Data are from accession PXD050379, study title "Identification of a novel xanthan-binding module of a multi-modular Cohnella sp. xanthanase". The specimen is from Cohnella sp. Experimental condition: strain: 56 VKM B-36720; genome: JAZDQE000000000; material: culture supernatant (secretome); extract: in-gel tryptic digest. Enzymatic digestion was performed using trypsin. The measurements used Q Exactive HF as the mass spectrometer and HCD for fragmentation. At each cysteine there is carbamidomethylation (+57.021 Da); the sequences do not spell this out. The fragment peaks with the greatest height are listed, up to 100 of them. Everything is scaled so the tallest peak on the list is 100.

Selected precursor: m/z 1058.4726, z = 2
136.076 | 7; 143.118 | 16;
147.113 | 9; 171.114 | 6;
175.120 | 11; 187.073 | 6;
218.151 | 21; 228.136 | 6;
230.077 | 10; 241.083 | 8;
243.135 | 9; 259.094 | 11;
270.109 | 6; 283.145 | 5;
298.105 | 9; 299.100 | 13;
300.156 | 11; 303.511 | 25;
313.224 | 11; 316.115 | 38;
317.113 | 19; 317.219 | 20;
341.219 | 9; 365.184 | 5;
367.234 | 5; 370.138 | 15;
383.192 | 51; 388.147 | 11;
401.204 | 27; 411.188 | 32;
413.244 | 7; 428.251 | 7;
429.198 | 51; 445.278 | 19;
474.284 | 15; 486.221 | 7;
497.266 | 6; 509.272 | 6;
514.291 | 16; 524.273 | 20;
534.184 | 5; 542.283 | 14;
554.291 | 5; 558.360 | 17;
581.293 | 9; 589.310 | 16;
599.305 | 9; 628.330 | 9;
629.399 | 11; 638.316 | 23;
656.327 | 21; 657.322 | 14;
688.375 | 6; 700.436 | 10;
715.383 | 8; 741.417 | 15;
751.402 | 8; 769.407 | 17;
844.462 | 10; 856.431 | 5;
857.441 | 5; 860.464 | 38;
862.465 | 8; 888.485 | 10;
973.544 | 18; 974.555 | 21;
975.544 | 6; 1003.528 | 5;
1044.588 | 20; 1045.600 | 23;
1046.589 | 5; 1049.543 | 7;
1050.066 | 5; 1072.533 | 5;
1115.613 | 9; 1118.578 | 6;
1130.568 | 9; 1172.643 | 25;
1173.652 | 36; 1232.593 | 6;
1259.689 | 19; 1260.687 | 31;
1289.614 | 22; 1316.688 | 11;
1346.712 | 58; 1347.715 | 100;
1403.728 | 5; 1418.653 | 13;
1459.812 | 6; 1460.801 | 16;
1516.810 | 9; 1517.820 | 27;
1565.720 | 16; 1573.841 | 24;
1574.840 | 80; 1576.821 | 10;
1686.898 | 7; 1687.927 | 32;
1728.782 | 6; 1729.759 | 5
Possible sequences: {"DNSAYFEGNDDSLVDWLR": 0.90}
Modified residues: none
Molecular formula: C92H130N24O34
Monoisotopic mass: 2114.9181 Da
Mass error: +5.9 ppm
Share of listed intensity explained: 13%
Protein: ATP-binding cassette domain-containing protein (KB449_04080, A0ABT6TBA8)
Measured neutral mass: 2114.931 Da
Residues whose order the peaks leave open: D1-N2, N9-D10, S12-L13, W16-L17
Assignments: 1289.61 y11, 317.11 b3, 1565.72 y13, 589.31 y4, 370.14 b4-H2O, 474.28 y3, 299.10 b3-H2O, 1418.65 y12, 175.12 y1, 388.15 b4, 230.08 b2, 888.49 y7, 136.08 imm(Y), 688.38 y5, 1728.78 y14, 1232.59 y10, 1003.53 y8, 534.18 b5-NH3